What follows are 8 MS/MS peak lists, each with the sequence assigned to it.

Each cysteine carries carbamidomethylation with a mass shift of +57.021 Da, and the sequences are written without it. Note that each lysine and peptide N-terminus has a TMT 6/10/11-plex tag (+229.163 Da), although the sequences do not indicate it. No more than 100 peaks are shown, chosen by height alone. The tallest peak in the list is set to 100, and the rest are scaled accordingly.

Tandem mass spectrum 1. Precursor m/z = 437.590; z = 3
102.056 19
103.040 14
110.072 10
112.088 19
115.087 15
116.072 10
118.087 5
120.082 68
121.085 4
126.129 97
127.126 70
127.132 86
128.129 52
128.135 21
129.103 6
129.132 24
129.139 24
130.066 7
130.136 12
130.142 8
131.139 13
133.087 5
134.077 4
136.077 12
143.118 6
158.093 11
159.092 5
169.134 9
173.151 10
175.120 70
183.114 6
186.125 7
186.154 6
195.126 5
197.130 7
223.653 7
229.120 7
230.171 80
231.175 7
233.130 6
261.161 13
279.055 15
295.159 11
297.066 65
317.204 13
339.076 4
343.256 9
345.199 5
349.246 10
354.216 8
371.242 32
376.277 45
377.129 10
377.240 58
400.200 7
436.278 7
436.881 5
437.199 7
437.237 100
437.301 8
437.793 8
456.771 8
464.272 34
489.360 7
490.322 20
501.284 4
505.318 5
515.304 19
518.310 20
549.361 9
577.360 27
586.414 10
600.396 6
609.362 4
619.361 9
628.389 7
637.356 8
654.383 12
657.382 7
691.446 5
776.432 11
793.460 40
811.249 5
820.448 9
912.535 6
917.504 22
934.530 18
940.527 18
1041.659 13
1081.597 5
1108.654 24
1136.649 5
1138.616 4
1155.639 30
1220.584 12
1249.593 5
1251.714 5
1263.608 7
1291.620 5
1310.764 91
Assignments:
175.12 → y1 +R
371.24 → y3 +PV
186.13 → y3 2+
518.31 → y4 +F
934.53 → y7 +PYR
377.24 → b1 +F
637.36 → b3 +PY
793.46 → b4 +R
940.53 → b5 +F
1136.65 → b7 +PV
158.09 → y1-NH3
354.22 → y3-NH3
501.28 → y4-NH3
657.38 → y5-NH3
820.45 → y6-NH3
917.50 → y7-NH3
776.43 → b4-NH3
349.25 → a1
609.36 → a3
912.54 → a5
1108.65 → a7
1310.76 → p
112.09 → R-NH3 immonium
120.08 → F immonium
136.08 → Y immonium
230.17 → intact tag
126.13 → reporter ion
127.13 → reporter ion
127.13 → reporter ion
128.13 → reporter ion
128.14 → reporter ion
129.13 → reporter ion
129.14 → reporter ion
130.14 → reporter ion
130.14 → reporter ion
131.14 → reporter ion
121.09 → F immonium M+1
231.18 → intact tag M+1
Leading candidate: FPYRFPVR
Probability correct: 99%
Close rivals: none close
Mods: only the fixed ones; Share of listed intensity explained: 58%; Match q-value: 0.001

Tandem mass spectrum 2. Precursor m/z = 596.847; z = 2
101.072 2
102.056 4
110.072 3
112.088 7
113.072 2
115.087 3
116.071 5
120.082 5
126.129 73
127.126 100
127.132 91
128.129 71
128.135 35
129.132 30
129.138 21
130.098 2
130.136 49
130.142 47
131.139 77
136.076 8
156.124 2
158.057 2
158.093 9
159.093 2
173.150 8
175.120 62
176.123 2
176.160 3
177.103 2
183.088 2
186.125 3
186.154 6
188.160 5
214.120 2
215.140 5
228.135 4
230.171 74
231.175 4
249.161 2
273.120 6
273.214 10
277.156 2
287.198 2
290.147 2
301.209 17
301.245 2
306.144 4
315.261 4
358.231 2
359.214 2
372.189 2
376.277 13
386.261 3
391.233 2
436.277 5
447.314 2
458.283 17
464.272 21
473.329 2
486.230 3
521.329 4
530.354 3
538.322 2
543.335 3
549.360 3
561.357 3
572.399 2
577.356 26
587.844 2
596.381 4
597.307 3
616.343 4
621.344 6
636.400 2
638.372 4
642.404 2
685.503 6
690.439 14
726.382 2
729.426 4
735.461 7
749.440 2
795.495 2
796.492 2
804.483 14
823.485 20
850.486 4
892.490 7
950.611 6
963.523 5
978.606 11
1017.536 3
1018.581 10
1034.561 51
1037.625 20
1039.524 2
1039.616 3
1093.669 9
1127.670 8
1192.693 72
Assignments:
175.12 → y1 +R
290.15 → y2 +D
616.34 → y5 +LNV
729.43 → y6 +I
892.49 → y7 +Y
301.21 → b1 +A
464.27 → b2 +Y
577.36 → b3 +I
690.44 → b4 +L
804.48 → b5 +N
1018.58 → b7 +VD
158.09 → y1-NH3
273.12 → y2-NH3
372.19 → y3-NH3
486.23 → y4-NH3
273.21 → a1
436.28 → a2
549.36 → a3
587.84 → p-H2O 2+
1192.69 → p
112.09 → R-NH3 immonium
136.08 → Y immonium
230.17 → intact tag
126.13 → reporter ion
127.13 → reporter ion
127.13 → reporter ion
128.13 → reporter ion
128.14 → reporter ion
129.13 → reporter ion
129.14 → reporter ion
130.14 → reporter ion
130.14 → reporter ion
131.14 → reporter ion
176.12 → y1 M+1
231.18 → intact tag M+1
Leading candidate: AYILNVDR
Probability correct: 99%
Close rivals: none close
Mods: only the fixed ones; Share of listed intensity explained: 75%; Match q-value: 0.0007

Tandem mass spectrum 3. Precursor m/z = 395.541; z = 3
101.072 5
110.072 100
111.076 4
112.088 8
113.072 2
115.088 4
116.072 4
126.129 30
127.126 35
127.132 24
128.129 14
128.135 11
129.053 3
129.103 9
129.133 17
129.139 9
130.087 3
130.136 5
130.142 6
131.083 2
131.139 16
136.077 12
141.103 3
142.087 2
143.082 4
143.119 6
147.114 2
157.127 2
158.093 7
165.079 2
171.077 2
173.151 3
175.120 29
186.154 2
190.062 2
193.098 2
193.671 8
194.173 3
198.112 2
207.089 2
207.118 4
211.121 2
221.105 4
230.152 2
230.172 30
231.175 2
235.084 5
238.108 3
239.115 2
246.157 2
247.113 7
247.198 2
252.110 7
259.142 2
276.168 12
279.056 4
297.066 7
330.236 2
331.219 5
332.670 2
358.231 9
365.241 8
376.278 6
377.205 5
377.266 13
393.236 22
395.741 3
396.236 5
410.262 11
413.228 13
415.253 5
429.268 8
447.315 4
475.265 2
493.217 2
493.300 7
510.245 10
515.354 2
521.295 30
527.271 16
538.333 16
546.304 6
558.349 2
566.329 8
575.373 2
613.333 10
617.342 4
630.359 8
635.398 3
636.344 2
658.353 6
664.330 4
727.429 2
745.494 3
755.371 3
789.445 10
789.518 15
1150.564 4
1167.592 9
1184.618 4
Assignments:
175.12 → y1 +R
276.17 → y2 +T
413.23 → y3 +H
207.12 → y3 2+
527.27 → y4 +N
664.33 → y5 +H
332.67 → y5 2+
393.24 → b1 +Y
521.30 → b2 +Q
658.35 → b3 +H
158.09 → y1-NH3
259.14 → y2-NH3
198.11 → y3-H2O 2+
510.25 → y4-NH3
755.37 → b4-NH3
365.24 → a1
493.30 → a2
630.36 → a3
1184.62 → p
211.12 → internal-HT-CO
221.11 → internal-HT-H2O
239.12 → internal-HT
252.11 → internal-HN
101.07 → Q immonium
110.07 → H immonium
112.09 → R-NH3 immonium
136.08 → Y immonium
230.17 → intact tag
126.13 → reporter ion
127.13 → reporter ion
127.13 → reporter ion
128.13 → reporter ion
128.14 → reporter ion
129.13 → reporter ion
129.14 → reporter ion
130.14 → reporter ion
130.14 → reporter ion
131.14 → reporter ion
111.08 → H immonium M+1
231.18 → intact tag M+1
Leading candidate: YQHNHTR
Probability correct: 99%
Close rivals: none close
Mods: only the fixed ones; Share of listed intensity explained: 65%; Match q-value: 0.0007

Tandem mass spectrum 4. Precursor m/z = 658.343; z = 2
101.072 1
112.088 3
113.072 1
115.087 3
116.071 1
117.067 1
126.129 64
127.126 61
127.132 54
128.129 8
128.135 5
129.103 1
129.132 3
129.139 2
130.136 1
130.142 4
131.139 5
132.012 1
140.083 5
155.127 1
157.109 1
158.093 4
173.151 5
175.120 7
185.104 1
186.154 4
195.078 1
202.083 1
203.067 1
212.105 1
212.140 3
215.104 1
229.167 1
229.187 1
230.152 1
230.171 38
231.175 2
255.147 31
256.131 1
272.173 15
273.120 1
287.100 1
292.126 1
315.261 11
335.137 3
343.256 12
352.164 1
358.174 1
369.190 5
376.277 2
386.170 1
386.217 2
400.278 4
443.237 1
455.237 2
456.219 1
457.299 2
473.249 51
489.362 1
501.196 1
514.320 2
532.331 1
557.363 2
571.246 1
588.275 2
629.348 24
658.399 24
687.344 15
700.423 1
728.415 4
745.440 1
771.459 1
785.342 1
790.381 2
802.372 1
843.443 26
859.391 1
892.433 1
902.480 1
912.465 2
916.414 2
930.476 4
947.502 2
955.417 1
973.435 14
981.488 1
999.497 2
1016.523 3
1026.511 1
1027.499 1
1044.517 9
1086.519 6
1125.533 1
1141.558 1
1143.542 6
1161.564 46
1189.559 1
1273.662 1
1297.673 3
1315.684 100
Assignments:
175.12 → y1 +R
272.17 → y2 +P
386.22 → y3 +N
473.25 → y4 +S
588.28 → y5 +D
687.34 → y6 +V
802.37 → y7 +D
859.39 → y8 +G
916.41 → y9 +G
973.44 → y10 +G
343.26 → b1 +L
400.28 → b2 +G
457.30 → b3 +G
514.32 → b4 +G
629.35 → b5 +D
728.42 → b6 +V
843.44 → b7 +D
930.48 → b8 +S
1044.52 → b9 +N
157.11 → y1-H2O
158.09 → y1-NH3
255.15 → y2-NH3
369.19 → y3-NH3
455.24 → y4-H2O
456.22 → y4-NH3
571.25 → y5-NH3
785.34 → y7-NH3
955.42 → y10-H2O
912.47 → b8-H2O
1026.51 → b9-H2O
1027.50 → b9-NH3
315.26 → a1
700.42 → a6
902.48 → a8
1016.52 → a9
1315.68 → p
202.08 → internal-SN
203.07 → internal-DS
212.11 → internal-NP
215.10 → internal-DV
287.10 → internal-GGGD
112.09 → R-NH3 immonium
230.17 → intact tag
126.13 → reporter ion
127.13 → reporter ion
127.13 → reporter ion
128.13 → reporter ion
128.14 → reporter ion
129.13 → reporter ion
129.14 → reporter ion
130.14 → reporter ion
130.14 → reporter ion
131.14 → reporter ion
231.18 → intact tag M+1
Leading candidate: LGGGDVDSNPR
Probability correct: 99%
Close rivals: none close
Mods: only the fixed ones; Share of listed intensity explained: 81%; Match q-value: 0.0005

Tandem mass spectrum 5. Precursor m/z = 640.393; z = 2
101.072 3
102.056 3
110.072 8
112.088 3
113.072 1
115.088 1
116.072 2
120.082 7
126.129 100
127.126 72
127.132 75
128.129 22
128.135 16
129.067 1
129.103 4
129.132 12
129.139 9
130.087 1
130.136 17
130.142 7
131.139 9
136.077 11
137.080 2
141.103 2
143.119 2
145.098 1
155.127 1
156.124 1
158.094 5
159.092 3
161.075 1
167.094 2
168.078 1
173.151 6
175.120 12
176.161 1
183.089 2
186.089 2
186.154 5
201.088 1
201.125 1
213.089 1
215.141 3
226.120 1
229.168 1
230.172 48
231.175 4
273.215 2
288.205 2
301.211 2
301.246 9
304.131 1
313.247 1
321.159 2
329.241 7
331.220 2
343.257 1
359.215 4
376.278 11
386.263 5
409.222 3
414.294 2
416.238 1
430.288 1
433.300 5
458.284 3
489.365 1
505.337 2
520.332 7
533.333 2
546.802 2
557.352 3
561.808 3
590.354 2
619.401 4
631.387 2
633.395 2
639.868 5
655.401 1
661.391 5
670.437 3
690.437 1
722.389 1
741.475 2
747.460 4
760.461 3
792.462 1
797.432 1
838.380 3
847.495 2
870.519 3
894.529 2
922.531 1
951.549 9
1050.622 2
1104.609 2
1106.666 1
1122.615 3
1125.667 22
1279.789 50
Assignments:
376.28 → y1 +K
433.30 → y2 +G
520.33 → y3 +S
619.40 → y4 +V
690.44 → y5 +A
747.46 → y6 +G
894.53 → y7 +F
951.55 → y8 +G
329.24 → b1 +V
386.26 → b2 +G
533.33 → b3 +F
590.35 → b4 +G
661.39 → b5 +A
760.46 → b6 +V
847.50 → b7 +S
301.25 → a1
505.34 → a3
633.40 → a5
631.39 → p-H2O 2+
1279.79 → p
120.08 → F immonium
230.17 → intact tag
126.13 → reporter ion
127.13 → reporter ion
127.13 → reporter ion
128.13 → reporter ion
128.14 → reporter ion
129.13 → reporter ion
129.14 → reporter ion
130.14 → reporter ion
130.14 → reporter ion
131.14 → reporter ion
231.18 → intact tag M+1
Leading candidate: VGFGAVSGK
Probability correct: 99%
Close rivals: none close
Mods: only the fixed ones; Share of listed intensity explained: 74%; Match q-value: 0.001

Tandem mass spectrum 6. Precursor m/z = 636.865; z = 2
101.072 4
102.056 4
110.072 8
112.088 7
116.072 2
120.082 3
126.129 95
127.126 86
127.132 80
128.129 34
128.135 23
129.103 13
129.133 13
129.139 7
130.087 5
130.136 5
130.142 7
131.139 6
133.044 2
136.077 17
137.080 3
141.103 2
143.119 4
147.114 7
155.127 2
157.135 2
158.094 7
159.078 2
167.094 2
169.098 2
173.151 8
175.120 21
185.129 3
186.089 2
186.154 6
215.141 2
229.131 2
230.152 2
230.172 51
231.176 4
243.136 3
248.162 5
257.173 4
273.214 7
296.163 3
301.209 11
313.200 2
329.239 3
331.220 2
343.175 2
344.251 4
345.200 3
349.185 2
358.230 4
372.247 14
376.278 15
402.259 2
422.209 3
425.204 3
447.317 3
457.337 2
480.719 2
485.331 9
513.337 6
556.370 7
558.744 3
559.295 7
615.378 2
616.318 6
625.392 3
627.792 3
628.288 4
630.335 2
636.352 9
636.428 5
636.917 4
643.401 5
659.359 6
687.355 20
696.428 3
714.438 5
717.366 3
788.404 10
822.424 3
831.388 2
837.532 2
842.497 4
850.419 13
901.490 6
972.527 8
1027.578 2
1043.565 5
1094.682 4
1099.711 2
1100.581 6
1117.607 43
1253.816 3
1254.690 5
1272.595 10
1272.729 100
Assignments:
175.12 → y1 +R
559.30 → y5
630.34 → y6 +A
717.37 → y7 +S
788.40 → y8 +A
901.49 → y9 +I
972.53 → y10 +A
301.21 → b1 +A
372.25 → b2 +A
485.33 → b3 +I
556.37 → b4 +A
643.40 → b5 +S
714.44 → b6 +A
842.50 → b7 +Q
1027.58 → b9 +AN
158.09 → y1-NH3
229.13 → y2-NH3
343.18 → y3-NH3
625.39 → b5-H2O
696.43 → b6-H2O
273.21 → a1
344.25 → a2
457.34 → a3
1272.73 → p
101.07 → Q immonium
112.09 → R-NH3 immonium
230.17 → intact tag
126.13 → reporter ion
127.13 → reporter ion
127.13 → reporter ion
128.13 → reporter ion
128.14 → reporter ion
129.13 → reporter ion
129.14 → reporter ion
130.14 → reporter ion
130.14 → reporter ion
131.14 → reporter ion
231.18 → intact tag M+1
Leading candidate: AAIASAQANAR
Probability correct: 99%
Close rivals: none close
Mods: only the fixed ones; Share of listed intensity explained: 67%; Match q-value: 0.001

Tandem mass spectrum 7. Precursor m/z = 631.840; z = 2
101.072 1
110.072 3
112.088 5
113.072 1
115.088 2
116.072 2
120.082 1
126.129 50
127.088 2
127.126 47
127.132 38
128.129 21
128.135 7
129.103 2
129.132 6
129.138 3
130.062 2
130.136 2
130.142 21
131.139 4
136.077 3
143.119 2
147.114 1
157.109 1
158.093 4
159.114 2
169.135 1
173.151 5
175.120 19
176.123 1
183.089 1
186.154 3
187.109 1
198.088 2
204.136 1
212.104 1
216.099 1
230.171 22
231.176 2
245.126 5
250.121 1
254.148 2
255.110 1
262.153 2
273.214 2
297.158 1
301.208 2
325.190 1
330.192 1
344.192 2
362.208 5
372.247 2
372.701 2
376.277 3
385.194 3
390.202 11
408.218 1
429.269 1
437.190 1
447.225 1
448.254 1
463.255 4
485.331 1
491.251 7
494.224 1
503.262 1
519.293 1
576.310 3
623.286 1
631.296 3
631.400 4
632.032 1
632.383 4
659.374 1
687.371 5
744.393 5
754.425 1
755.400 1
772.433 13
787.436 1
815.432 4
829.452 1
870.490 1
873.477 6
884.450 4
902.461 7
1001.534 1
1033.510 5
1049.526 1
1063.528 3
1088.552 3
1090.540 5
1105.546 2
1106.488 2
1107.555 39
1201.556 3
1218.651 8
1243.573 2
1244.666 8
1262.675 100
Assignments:
175.12 → y1 +R
262.15 → y2 +S
448.25 → y4 +SV
519.29 → y5 +A
576.31 → y6 +G
772.43 → y8 +PV
873.48 → y9 +T
390.20 → b1 +C
491.25 → b2 +T
687.37 → b4 +PV
744.39 → b5 +G
815.43 → b6 +A
902.46 → b7 +S
1001.53 → b8 +V
1088.55 → b9 +S
157.11 → y1-H2O
158.09 → y1-NH3
245.13 → y2-NH3
344.19 → y3-NH3
754.43 → y8-H2O
755.40 → y8-NH3
884.45 → b7-H2O
362.21 → a1
463.26 → a2
659.37 → a4
787.44 → a6
1262.68 → p
198.09 → internal-GAS-H2O
216.10 → internal-GAS
325.19 → internal-PVGA
112.09 → R-NH3 immonium
230.17 → intact tag
126.13 → reporter ion
127.13 → reporter ion
127.13 → reporter ion
128.13 → reporter ion
128.14 → reporter ion
129.13 → reporter ion
129.14 → reporter ion
130.14 → reporter ion
130.14 → reporter ion
131.14 → reporter ion
176.12 → y1 M+1
231.18 → intact tag M+1
Leading candidate: CTPVGASVSR
Probability correct: 99%
Close rivals: none close
Mods: only the fixed ones; Share of listed intensity explained: 74%; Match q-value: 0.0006

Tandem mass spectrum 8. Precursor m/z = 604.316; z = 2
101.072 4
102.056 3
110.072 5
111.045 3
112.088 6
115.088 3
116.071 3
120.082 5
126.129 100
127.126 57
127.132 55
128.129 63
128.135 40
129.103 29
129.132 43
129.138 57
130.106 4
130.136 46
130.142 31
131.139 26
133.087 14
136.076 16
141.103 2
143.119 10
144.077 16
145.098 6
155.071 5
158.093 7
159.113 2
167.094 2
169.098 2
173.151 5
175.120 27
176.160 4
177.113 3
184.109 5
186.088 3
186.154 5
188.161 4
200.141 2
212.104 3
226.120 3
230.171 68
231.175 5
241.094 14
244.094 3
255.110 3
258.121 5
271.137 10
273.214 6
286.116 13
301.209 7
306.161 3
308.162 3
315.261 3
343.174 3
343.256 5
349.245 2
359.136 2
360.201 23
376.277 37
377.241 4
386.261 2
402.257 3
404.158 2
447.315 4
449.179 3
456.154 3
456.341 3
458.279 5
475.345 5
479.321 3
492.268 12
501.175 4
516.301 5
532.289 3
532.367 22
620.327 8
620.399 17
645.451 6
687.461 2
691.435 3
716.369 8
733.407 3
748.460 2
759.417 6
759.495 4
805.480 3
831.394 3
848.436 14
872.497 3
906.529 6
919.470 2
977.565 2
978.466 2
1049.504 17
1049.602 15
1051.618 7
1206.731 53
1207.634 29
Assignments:
175.12 → y1 +R
360.20 → y3 +AN
716.37 → y6 +QLD
831.39 → y7 +D
377.24 → b1 +F
492.27 → b2 +D
620.33 → b3 +Q
733.41 → b4 +L
848.44 → b5 +D
919.47 → b6 +A
158.09 → y1-NH3
343.17 → y3-NH3
349.25 → a1
1207.63 → p
101.07 → Q immonium
112.09 → R-NH3 immonium
120.08 → F immonium
230.17 → intact tag
126.13 → reporter ion
127.13 → reporter ion
127.13 → reporter ion
128.13 → reporter ion
128.14 → reporter ion
129.13 → reporter ion
129.14 → reporter ion
130.14 → reporter ion
130.14 → reporter ion
131.14 → reporter ion
231.18 → intact tag M+1
Leading candidate: FDQLDANR
Probability correct: 99%
Close rivals: none close
Mods: only the fixed ones; Share of listed intensity explained: 60%; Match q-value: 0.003

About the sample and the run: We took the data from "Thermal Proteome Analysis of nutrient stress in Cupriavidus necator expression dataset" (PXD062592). Sample source (organism): Cupriavidus necator H16. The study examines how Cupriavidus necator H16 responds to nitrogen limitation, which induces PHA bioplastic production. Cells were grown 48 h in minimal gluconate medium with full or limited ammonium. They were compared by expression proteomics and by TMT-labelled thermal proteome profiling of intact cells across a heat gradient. The digesting enzyme was trypsin. Instrument used: Q Exactive. Fragments with a clear isotope pattern were recalculated as singly charged ions.